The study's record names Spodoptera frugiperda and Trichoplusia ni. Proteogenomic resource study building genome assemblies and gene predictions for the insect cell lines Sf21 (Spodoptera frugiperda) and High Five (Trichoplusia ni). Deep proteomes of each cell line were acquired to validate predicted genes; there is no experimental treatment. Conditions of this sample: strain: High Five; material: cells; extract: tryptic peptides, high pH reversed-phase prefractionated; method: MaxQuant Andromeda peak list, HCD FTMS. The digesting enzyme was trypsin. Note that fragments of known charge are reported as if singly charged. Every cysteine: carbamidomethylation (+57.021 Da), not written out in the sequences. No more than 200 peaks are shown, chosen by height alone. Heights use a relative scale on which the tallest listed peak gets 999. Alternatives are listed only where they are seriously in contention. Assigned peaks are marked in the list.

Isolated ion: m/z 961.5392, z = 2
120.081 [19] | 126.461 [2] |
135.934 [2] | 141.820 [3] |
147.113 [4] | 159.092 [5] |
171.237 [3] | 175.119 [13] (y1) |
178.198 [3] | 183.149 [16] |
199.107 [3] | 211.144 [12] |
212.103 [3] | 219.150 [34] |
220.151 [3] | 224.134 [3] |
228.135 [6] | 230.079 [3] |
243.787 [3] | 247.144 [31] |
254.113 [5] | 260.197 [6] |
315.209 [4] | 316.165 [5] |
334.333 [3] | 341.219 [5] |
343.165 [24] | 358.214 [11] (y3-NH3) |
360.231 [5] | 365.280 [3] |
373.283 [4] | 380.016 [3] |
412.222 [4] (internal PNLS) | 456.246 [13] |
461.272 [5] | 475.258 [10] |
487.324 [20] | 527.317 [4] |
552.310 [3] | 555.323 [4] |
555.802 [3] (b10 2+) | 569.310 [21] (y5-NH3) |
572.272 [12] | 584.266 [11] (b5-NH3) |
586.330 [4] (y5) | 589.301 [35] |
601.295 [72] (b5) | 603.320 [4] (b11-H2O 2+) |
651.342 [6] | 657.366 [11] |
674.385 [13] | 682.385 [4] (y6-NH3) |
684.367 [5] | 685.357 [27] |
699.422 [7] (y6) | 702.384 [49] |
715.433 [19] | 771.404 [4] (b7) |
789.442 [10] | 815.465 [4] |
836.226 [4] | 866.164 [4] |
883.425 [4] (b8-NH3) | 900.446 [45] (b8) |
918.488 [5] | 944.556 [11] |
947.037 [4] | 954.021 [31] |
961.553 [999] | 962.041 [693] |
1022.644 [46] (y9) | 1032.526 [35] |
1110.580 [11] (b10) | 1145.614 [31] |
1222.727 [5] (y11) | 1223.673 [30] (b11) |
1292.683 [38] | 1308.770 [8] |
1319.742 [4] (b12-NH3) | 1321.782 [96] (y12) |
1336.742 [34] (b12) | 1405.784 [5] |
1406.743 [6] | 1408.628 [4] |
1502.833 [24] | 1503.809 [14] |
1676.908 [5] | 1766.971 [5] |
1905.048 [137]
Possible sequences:
#1 RESIDVAEPIILPNLSR, near certain
Chemical formula: C84H144N24O27; Monoisotopic mass: 1921.0633 Da; Backbone bonds with an ion: 8 of 16; Protein: Uncharacterized protein LOC113492256 (LOC113492256, A0A7E5VB19); Protein positions: 150-166; Observed mass: 1921.064 Da; Order not fixed by the main ion series: R1-D5, P9-I10, P13-S16